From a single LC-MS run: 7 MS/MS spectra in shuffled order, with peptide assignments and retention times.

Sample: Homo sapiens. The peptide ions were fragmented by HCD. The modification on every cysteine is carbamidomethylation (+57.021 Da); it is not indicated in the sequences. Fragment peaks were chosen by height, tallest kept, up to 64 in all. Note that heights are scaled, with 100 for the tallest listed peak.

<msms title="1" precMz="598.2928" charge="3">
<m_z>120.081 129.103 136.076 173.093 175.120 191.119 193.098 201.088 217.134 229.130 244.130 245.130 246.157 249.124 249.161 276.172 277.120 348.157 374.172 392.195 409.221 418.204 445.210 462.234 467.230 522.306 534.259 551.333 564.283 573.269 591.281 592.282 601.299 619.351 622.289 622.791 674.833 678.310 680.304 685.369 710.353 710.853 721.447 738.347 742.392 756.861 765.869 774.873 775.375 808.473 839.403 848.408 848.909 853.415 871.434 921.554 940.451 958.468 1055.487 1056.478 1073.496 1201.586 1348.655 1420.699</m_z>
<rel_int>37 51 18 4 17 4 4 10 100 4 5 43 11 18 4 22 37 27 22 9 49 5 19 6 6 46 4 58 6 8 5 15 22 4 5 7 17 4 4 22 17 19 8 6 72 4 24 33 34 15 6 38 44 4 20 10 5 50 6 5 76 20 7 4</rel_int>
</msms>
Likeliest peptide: PFEAFKDSEGYIYAR [very high]
Explained peaks: 175.120 = y1 | 246.157 = y2 | 409.221 = y3 | 522.306 = y4 | 685.369 = y5 | 742.392 = y6 | 871.434 = y7 | 958.468 = y8 | 1073.496 = y9 | 1201.586 = y10 | 601.299 = y10^2 | 1348.655 = y11 | 674.833 = y11^2 | 710.353 = y12^2 | 774.873 = y13^2 | 848.408 = y14^2 | 245.130 = b2 | 374.172 = b3 | 445.210 = b4 | 592.282 = b5 | 418.204 = b7^2 | 229.130 = y2-NH3 | 392.195 = y3-NH3 | 940.451 = y8-H2O | 1055.487 = y9-H2O | 1056.478 = y9-NH3 | 765.869 = y13-H2O^2 | 839.403 = y14-H2O^2 | 217.134 = a2 | 564.283 = a5 | 173.093 = internal-EA-CO | 201.088 = internal-EA | 244.130 = internal-KD | 249.124 = internal-FE-CO | 276.172 = internal-FK | 277.120 = internal-FE | 348.157 = internal-FEA | 462.234 = internal-AFKD | 120.081 = imm F | 136.076 = imm Y | 710.853 = y12^2 M+1 | 775.375 = y13^2 M+1 | 848.909 = y14^2 M+1
Eluted at 43.4 min

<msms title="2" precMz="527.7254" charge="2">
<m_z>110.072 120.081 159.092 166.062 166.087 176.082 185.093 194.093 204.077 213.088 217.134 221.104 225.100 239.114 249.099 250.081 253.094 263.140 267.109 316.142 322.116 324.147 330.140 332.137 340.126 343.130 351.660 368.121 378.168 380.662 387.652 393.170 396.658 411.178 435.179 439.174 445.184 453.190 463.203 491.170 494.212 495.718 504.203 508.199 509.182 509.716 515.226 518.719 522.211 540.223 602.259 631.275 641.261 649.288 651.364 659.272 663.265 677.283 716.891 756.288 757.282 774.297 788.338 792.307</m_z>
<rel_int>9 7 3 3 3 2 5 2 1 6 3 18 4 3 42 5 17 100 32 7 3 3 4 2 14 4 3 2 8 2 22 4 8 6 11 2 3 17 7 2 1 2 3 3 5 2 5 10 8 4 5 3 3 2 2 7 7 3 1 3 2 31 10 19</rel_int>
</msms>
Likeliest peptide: EHWSHDPF [very high]
Explained peaks: 166.087 = y1 | 263.140 = y2 | 378.168 = y3 | 515.226 = y4 | 602.259 = y5 | 788.338 = y6 | 463.203 = y7^2 | 267.109 = b2 | 453.190 = b3 | 540.223 = b4 | 677.283 = b5 | 792.307 = b6 | 396.658 = b6^2 | 445.184 = b7^2 | 249.099 = b2-H2O | 435.179 = b3-H2O | 522.211 = b4-H2O | 659.272 = b5-H2O | 330.140 = b5-H2O^2 | 774.297 = b6-H2O | 387.652 = b6-H2O^2 | 239.114 = a2 | 649.288 = a5 | 518.719 = parent-H2O^2 | 185.093 = internal-DP-CO | 213.088 = internal-DP | 225.100 = internal-SH | 253.094 = internal-HD | 322.116 = internal-SHD-H2O | 324.147 = internal-HW | 340.126 = internal-SHD | 393.170 = internal-HWS-H2O | 411.178 = internal-HWS | 110.072 = imm H | 120.081 = imm F | 159.092 = imm W
Eluted at 34.4 min

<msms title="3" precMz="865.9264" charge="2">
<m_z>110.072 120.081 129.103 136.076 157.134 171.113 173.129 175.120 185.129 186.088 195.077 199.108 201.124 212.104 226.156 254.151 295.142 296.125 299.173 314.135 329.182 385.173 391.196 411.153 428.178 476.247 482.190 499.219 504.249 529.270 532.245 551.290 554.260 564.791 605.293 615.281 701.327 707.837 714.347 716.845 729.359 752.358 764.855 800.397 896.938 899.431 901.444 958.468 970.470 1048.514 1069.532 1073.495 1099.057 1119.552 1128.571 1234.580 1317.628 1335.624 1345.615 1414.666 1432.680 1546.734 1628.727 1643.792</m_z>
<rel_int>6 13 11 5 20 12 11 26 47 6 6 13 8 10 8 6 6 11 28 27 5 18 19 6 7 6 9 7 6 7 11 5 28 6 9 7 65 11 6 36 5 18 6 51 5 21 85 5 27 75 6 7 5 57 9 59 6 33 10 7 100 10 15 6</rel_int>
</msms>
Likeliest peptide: IANPTDAFTVFYSER [very high]
Explained peaks: 175.120 = y1 | 391.196 = y3 | 554.260 = y4 | 701.327 = y5 | 800.397 = y6 | 901.444 = y7 | 1048.514 = y8 | 1119.552 = y9 | 1234.580 = y10 | 1335.624 = y11 | 1432.680 = y12 | 716.845 = y12^2 | 1546.734 = y13 | 185.129 = b2 | 299.173 = b3 | 1317.628 = y11-H2O | 1414.666 = y12-H2O | 707.837 = y12-H2O^2 | 764.855 = y13-H2O^2 | 157.134 = a2 | 171.113 = internal-PT-CO | 173.129 = internal-TV-CO | 186.088 = internal-AN | 199.108 = internal-PT | 201.124 = internal-TV | 212.104 = internal-NP | 296.125 = internal-PTD-H2O | 314.135 = internal-PTD | 385.173 = internal-PTDA | 428.178 = internal-NPTD | 532.245 = internal-PTDAF | 120.081 = imm F | 136.076 = imm Y
Eluted at 54.0 min

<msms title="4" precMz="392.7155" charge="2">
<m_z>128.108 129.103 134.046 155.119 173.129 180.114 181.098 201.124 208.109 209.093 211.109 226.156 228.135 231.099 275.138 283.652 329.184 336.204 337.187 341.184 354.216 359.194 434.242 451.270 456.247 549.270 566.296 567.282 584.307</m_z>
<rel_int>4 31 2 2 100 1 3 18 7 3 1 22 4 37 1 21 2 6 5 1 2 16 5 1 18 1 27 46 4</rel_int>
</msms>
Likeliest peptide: TVQPKPD [very high]
Explained peaks: 134.046 = y1 | 231.099 = y2 | 359.194 = y3 | 456.247 = y4 | 584.307 = y5 | 201.124 = b2 | 329.184 = b3 | 341.184 = y3-H2O | 566.296 = y5-H2O | 567.282 = y5-NH3 | 283.652 = y5-H2O^2 | 173.129 = a2 | 226.156 = internal-PK | 228.135 = internal-VQ | 354.216 = internal-QPK | 451.270 = internal-QPKP
Eluted at 20.7 min

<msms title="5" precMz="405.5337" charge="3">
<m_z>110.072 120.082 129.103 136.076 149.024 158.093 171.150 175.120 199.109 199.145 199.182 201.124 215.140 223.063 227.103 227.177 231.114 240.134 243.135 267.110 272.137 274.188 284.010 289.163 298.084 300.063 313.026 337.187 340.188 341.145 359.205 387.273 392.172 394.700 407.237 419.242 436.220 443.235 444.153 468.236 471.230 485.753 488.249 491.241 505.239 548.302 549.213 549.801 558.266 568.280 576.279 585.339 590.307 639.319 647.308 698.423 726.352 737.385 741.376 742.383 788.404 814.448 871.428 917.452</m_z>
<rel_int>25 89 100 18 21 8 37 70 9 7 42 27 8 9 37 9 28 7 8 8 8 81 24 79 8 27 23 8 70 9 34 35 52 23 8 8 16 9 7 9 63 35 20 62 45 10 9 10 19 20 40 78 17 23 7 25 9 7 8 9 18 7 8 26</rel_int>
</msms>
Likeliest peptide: PEIMPAATDNR [very high]
Explained peaks: 175.120 = y1 | 289.163 = y2 | 505.239 = y4 | 576.279 = y5 | 647.308 = y6 | 227.103 = b2 | 340.188 = b3 | 471.230 = b4 | 568.280 = b5 | 639.319 = b6 | 158.093 = y1-NH3 | 272.137 = y2-NH3 | 558.266 = y5-H2O | 726.352 = y7-H2O | 199.109 = a2 | 443.235 = a4 | 240.134 = internal-PAA
Eluted at 29.0 min

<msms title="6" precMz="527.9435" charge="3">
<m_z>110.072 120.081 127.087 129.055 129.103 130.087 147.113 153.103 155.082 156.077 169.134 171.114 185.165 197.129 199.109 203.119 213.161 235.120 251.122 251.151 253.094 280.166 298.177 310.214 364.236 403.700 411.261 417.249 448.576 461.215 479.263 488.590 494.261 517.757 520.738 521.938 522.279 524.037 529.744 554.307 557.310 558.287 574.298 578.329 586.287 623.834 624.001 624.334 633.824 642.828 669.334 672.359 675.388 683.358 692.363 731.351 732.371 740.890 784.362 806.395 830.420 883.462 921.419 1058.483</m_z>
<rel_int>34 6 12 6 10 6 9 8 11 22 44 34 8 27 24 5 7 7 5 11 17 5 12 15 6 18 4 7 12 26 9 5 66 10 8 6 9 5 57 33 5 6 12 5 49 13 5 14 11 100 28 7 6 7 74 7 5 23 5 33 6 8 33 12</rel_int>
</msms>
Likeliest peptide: TPVLLHDHDERLH [very high]
Explained peaks: 156.077 = y1 | 554.307 = y4 | 669.334 = y5 | 806.395 = y6 | 403.700 = y6^2 | 921.419 = y7 | 461.215 = y7^2 | 1058.483 = y8 | 529.744 = y8^2 | 586.287 = y9^2 | 642.828 = y10^2 | 692.363 = y11^2 | 740.890 = y12^2 | 494.261 = y12^3 | 199.109 = b2 | 298.177 = b3 | 411.261 = b4 | 251.151 = y2-H2O | 520.738 = y8-H2O^2 | 633.824 = y10-H2O^2 | 683.358 = y11-H2O^2 | 732.371 = y12-NH3^2 | 280.166 = b3-H2O | 171.114 = a2 | 521.938 = parent-H2O^3 | 169.134 = internal-PV-CO | 185.165 = internal-VL-CO | 197.129 = internal-PV | 213.161 = internal-VL | 253.094 = internal-HD | 310.214 = internal-PVL | 364.236 = internal-LLH | 479.263 = internal-LLHD | 675.388 = internal-PVLLHD | 110.072 = imm H
Eluted at 27.1 min

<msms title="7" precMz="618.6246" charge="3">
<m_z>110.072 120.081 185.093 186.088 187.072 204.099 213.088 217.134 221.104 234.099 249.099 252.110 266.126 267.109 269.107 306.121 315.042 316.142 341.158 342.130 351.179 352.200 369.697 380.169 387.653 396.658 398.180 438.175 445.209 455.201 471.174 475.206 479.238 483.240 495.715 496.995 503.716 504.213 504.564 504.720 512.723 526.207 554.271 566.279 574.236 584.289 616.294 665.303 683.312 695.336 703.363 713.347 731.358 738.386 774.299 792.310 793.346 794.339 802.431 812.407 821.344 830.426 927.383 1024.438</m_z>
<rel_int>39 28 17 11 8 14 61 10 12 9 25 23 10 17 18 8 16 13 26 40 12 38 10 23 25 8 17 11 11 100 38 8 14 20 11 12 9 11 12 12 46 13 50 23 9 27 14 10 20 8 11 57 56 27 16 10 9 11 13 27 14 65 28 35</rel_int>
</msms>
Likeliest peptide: TIHMTFVPDEEVGGHQG [very high]
Explained peaks: 204.099 = y2 | 341.158 = y3 | 398.180 = y4 | 455.201 = y5 | 554.271 = y6 | 683.312 = y7 | 927.383 = y9 | 1024.438 = y10 | 512.723 = y10^2 | 352.200 = b3 | 483.240 = b4 | 584.289 = b5 | 731.358 = b6 | 830.426 = b7 | 186.088 = y2-H2O | 187.072 = y2-NH3 | 380.169 = y4-H2O | 438.175 = y5-NH3 | 665.303 = y7-H2O | 794.339 = y8-H2O | 503.716 = y10-H2O^2 | 504.213 = y10-NH3^2 | 566.279 = b5-H2O | 713.347 = b6-H2O | 703.363 = a6 | 802.431 = a7 | 185.093 = internal-PD-CO | 213.088 = internal-PD | 252.110 = internal-GGH | 266.126 = internal-HQ | 269.107 = internal-HM | 342.130 = internal-PDE | 351.179 = internal-VGGH | 471.174 = internal-PDEE | 479.238 = internal-MTFV | 110.072 = imm H | 120.081 = imm F | 504.720 = y10-NH3^2 M+1
Eluted at 40.3 min